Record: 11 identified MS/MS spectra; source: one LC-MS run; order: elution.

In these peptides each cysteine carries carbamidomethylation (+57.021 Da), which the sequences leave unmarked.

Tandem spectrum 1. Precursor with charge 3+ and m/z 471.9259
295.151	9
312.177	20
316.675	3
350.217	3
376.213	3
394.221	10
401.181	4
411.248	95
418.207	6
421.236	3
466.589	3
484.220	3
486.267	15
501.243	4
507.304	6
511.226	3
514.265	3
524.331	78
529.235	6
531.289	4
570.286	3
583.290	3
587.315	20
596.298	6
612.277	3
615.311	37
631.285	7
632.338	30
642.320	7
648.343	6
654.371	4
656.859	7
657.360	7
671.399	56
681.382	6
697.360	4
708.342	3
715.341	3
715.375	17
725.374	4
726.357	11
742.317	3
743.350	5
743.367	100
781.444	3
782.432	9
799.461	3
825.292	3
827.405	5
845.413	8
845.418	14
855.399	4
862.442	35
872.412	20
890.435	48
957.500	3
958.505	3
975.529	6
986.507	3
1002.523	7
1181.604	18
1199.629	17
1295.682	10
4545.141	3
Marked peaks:
mz,ion
312.177,y2+ +HR
411.248,y3+ +V
524.331,y4+ +I
671.399,y5+ +F
799.461,y6+ +Q
1199.629,y9+ +RDE
656.859,y10++ +I
486.267,b4+
615.311,b5+ +E
743.367,b6+ +Q
890.435,b7+ +F
295.151,y2-NH3+
394.221,y3-NH3+
507.304,y4-NH3+
654.371,y5-NH3+
782.432,y6-NH3+
1295.682,y10-NH3+
648.343,y10-NH3++
587.315,a5+
715.375,a6+
862.442,a7+
350.217,internal-IVH
401.181,internal-RDE
514.265,internal-IRDE
529.235,internal-RDEQ
657.360,y10++ isotope
Sequence: TIRDEQFIVHR [confident]
Cleavages seen: 8 of 10

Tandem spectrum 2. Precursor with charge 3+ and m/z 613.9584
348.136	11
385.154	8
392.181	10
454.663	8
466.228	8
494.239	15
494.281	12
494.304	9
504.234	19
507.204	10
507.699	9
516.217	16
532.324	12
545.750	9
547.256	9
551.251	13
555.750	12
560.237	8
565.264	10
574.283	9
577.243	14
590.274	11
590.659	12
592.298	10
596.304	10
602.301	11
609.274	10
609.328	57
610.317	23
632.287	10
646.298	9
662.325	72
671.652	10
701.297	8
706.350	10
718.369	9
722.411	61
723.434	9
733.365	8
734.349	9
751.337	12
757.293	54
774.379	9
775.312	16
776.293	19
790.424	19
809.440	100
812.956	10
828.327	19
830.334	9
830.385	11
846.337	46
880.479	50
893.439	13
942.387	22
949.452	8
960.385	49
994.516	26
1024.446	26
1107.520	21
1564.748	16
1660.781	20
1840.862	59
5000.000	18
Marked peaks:
mz,ion
494.304,y4+
609.328,y5+ +D
722.411,y6+ +L
809.440,y7+ +S
880.479,y8+ +A
994.516,y9+ +N
733.365,y13++
775.312,b6+
846.337,b7+ +A
960.385,b8+ +N
516.217,b9++ +A
592.298,y5-NH3+
757.293,b6-H2O+
828.327,b7-H2O+
942.387,b8-H2O+
507.204,b9-H2O++
507.699,b9-NH3++
392.181,internal-LDY
Sequence: EMNREDANASLDYIAK [confident]
Cleavages seen: 8 of 15

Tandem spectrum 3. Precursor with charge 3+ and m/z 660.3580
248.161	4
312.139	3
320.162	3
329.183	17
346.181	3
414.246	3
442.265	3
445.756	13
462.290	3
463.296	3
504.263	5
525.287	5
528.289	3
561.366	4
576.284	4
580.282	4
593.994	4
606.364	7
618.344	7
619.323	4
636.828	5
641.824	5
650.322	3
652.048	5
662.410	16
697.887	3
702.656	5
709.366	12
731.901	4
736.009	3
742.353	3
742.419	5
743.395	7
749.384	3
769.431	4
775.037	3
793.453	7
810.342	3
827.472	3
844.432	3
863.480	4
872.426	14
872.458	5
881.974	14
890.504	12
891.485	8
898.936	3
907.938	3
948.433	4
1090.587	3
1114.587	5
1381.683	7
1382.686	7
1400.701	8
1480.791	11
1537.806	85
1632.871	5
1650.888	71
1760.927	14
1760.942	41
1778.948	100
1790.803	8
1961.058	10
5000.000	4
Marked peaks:
mz,ion
248.161,y2+ +TK
462.290,y4+ +TI
561.366,y5+ +V
662.410,y6+ +T
793.453,y7+ +M
890.504,y8+ +P
445.756,y8++
619.323,y11++ +PSY
1480.791,y13+ +SR
1537.806,y14+ +G
1650.888,y15+ +L
1778.948,y16+ +Q
329.183,b3+ +SIQ
442.265,b4+ +L
742.419,b7+ +GSR
731.901,y13-H2O++
1632.871,y15-H2O+
1760.942,y16-H2O+
650.322,b12-H2O++
1400.701,b13-H2O+
414.246,internal-LGSR
Sequence: SIQLGSRPSYPMTVTITK [confident]
Cleavages seen: 11 of 17

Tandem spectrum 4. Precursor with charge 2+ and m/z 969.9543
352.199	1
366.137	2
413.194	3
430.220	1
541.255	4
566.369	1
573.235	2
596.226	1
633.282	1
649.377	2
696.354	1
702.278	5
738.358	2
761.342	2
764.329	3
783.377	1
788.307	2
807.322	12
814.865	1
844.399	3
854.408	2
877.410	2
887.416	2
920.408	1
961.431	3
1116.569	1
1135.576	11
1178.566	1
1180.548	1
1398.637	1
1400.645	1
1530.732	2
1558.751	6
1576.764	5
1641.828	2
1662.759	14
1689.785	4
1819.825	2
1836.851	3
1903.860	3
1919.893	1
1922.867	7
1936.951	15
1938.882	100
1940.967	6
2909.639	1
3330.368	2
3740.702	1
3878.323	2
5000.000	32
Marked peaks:
mz,ion
633.282,y5+
764.329,y6+ +M
877.410,y7+ +L
1178.566,y10+ +GML
1398.637,y12+ +GY
413.194,b3+ +FQH
541.255,b4+ +Q
761.342,b6+ +GY
887.416,y15-H2O++
961.431,parent-NH3++
1938.882,parent+
Sequence: FQHQGYGMLLMEEAER [probable]
Cleavages seen: 6 of 15

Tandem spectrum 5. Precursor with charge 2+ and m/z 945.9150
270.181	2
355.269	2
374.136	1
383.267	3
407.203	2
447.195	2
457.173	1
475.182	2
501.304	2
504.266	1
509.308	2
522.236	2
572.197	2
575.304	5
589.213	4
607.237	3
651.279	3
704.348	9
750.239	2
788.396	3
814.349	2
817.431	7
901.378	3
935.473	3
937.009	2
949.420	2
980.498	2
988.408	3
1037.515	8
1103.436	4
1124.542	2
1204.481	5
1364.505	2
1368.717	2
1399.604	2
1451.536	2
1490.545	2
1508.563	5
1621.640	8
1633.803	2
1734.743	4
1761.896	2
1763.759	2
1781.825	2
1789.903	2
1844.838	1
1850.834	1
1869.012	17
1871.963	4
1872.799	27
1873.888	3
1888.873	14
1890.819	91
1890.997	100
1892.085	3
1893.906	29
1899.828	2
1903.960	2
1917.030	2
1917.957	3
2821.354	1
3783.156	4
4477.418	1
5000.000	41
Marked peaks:
mz,ion
504.266,y4+
575.304,y5+ +A
704.348,y6+ +E
817.431,y7+ +I
980.498,y8+ +Y
1037.515,y9+ +G
1124.542,y10+ +S
1399.604,y12+ +DC
607.237,b5+
374.136,b3-NH3+
475.182,b4-NH3+
750.239,b6-NH3+
1890.819,parent+
Sequence: QFDTDCSGYIEADELK [probable]
Cleavages seen: 9 of 15

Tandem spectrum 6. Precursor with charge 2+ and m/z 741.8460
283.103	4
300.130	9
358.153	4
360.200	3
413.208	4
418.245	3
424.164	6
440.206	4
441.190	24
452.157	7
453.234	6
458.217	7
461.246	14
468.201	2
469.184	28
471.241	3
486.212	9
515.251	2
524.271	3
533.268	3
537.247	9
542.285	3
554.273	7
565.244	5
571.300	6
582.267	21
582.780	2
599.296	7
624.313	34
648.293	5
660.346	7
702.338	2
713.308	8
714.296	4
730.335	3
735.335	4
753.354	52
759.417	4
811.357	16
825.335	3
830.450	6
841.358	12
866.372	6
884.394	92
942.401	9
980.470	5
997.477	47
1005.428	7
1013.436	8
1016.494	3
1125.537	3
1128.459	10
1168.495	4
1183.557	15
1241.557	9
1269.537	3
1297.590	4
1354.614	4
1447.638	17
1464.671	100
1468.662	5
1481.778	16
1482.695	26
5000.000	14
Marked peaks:
mz,ion
360.200,y3+ +ANR
461.246,y4+ +T
624.313,y5+ +Y
753.354,y6+ +E
884.394,y7+ +M
997.477,y8+ +L
1183.557,y9+ +W
1297.590,y10+ +N
1354.614,y11+ +G
300.130,b3+ +QGN
486.212,b4+ +W
599.296,b5+ +L
730.335,b6+ +M
735.335,y6-H2O+
866.372,y7-H2O+
283.103,b3-NH3+
468.201,b4-H2O+
469.184,b4-NH3+
582.267,b5-NH3+
713.308,b6-NH3+
841.358,b7-H2O+
1005.428,b8-NH3+
458.217,a4+
571.300,a5+
702.338,a6+
358.153,internal-GNW
Sequence: QGNWLMEYTANR [confident]
Cleavages seen: 9 of 11

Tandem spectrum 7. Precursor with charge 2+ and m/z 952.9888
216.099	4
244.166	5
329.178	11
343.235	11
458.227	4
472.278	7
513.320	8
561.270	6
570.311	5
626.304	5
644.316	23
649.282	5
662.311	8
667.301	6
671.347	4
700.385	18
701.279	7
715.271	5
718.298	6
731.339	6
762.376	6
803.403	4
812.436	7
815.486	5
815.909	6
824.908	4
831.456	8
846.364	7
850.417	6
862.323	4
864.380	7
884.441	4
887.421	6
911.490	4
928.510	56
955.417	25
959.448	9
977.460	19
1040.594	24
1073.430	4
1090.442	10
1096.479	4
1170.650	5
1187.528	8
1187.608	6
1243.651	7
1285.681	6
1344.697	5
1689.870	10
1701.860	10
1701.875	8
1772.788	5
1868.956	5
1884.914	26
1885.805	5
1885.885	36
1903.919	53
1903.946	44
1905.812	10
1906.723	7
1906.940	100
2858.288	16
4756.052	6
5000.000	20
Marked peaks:
mz,ion
831.456,y7+
928.510,y8+ +P
1243.651,y11+ +SDI
1344.697,y12+ +T
561.270,b5+
662.311,b6+ +T
864.380,b8+ +SD
977.460,b9+ +I
911.490,y8-NH3+
731.339,b7-H2O+
846.364,b8-H2O+
959.448,b9-H2O+
Sequence: SNIM(ox)VTSDIPSNELLQK [probable]
Cleavages seen: 5 of 16

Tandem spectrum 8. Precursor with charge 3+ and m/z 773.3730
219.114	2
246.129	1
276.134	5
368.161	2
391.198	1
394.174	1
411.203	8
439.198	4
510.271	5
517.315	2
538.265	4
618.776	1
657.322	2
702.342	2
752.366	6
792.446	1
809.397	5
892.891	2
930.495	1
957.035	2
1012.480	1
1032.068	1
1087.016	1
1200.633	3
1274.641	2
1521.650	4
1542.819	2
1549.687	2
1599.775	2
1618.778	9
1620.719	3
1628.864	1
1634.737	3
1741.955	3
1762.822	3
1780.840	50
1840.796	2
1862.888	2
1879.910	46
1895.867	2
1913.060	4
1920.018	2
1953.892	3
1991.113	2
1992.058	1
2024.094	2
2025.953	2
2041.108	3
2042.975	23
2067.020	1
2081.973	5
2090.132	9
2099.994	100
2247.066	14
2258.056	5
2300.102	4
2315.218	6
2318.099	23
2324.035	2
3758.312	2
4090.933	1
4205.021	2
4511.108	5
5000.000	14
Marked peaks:
mz,ion
517.315,y4+
792.446,y6+ +QF
1200.633,y9+ +DRH
752.366,y12++ +TSD
809.397,y13++ +N
1780.840,y14+ +Y
1879.910,y15+ +V
2042.975,y16+ +Y
2099.994,y17+ +G
2247.066,y18+ +F
219.114,b2+ +AF
276.134,b3+ +G
439.198,b4+ +Y
538.265,b5+ +V
1599.775,y13-H2O+
1762.822,y14-H2O+
1862.888,y15-NH3+
2025.953,y16-NH3+
2081.973,y17-H2O+
892.891,b15-NH3++
411.203,a4+
510.271,a5+
2318.099,parent+
368.161,internal-FGY
Sequence: AFGYVYNTSDDRHQFWAIK [confident]
Cleavages seen: 10 of 18

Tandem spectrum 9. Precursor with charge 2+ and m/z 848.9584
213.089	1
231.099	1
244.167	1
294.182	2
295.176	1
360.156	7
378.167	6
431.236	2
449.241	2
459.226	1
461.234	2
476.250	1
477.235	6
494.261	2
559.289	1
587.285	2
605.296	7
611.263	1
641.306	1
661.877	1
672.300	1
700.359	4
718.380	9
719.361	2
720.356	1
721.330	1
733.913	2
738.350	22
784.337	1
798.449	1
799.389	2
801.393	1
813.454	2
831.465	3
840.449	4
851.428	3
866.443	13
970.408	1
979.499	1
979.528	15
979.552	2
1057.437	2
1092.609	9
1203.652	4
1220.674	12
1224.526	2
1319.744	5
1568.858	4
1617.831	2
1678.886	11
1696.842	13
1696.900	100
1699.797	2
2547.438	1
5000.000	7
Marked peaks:
mz,ion
294.182,y2+ +FK
641.306,y5+ +SME
738.350,y6+ +P
866.443,y7+ +K
979.528,y8+ +I
1092.609,y9+ +I
1220.674,y10+ +Q
1319.744,y11+ +V
733.913,y12++ +F
231.099,b2+ +ET
378.167,b3+ +F
477.235,b4+ +V
605.296,b5+ +Q
718.380,b6+ +I
831.465,b7+ +I
721.330,y6-NH3+
1203.652,y10-NH3+
213.089,b2-H2O+
360.156,b3-H2O+
459.226,b4-H2O+
587.285,b5-H2O+
700.359,b6-H2O+
813.454,b7-H2O+
449.241,a4+
840.449,parent-NH3++
1696.900,parent+
476.250,internal-TFVQ
Sequence: ETFVQIIKPSMEFK [confident]
Cleavages seen: 9 of 13

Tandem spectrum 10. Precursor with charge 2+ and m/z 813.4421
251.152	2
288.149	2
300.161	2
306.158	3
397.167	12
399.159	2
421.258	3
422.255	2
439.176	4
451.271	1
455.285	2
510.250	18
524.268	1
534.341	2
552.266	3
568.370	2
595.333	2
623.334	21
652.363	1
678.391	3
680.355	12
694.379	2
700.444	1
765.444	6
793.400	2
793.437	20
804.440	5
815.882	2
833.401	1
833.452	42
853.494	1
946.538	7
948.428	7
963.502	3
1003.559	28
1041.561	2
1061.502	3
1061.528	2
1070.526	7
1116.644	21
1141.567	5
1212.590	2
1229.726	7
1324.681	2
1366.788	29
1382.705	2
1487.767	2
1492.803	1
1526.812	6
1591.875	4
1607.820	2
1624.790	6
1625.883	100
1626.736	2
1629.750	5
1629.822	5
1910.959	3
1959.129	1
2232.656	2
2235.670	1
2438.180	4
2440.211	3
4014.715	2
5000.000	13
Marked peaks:
mz,ion
421.258,y3+ +FVR
833.452,y7+
946.538,y8+ +I
1003.559,y9+ +G
1116.644,y10+ +L
1229.726,y11+ +L
1366.788,y12+ +H
1526.812,y13+ +C
397.167,b3+ +VCH
510.250,b4+ +L
623.334,b5+ +L
680.355,b6+ +G
793.437,b7+ +I
652.363,a6+
765.444,a7+
804.440,parent-H2O++
1625.883,parent+
251.152,internal-HL
524.268,internal-CHLL
Sequence: VCHLLGIPVTDFVR [confident]
Cleavages seen: 8 of 13

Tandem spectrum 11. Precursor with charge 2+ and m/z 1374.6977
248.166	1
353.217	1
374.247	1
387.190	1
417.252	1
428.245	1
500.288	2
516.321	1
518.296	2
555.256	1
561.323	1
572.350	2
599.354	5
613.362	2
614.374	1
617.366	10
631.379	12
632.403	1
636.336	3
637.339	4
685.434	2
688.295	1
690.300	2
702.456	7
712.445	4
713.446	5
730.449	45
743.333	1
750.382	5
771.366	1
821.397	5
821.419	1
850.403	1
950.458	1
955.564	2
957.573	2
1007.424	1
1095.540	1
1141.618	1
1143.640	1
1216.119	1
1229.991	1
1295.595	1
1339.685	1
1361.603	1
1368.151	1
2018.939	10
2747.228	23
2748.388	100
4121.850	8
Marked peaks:
mz,ion
636.336,y5+
750.382,y6+ +N
821.419,y7+ +A
950.458,y8+ +E
2018.939,y19+
1216.119,y23++
518.296,b5+
631.379,b6+ +L
730.449,b7+ +V
955.564,b10+ +PGA
1141.618,b12+ +GE
500.288,b5-H2O+
613.362,b6-H2O+
712.445,b7-H2O+
702.456,a7+
2748.388,parent+
Sequence: GFISLLVPGAGEPNFDALEANPYQTK [probable]
Cleavages seen: 10 of 25

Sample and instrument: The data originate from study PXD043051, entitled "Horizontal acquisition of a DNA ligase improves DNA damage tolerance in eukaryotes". The sample derives from Adineta vaga. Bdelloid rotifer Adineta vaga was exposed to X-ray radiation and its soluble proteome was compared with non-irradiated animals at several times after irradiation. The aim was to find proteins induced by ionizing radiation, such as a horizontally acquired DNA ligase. Recorded for this sample: material: whole animal soluble protein extract. The protease here was trypsin. Tandem mass spectra were obtained on timsTOF Pro.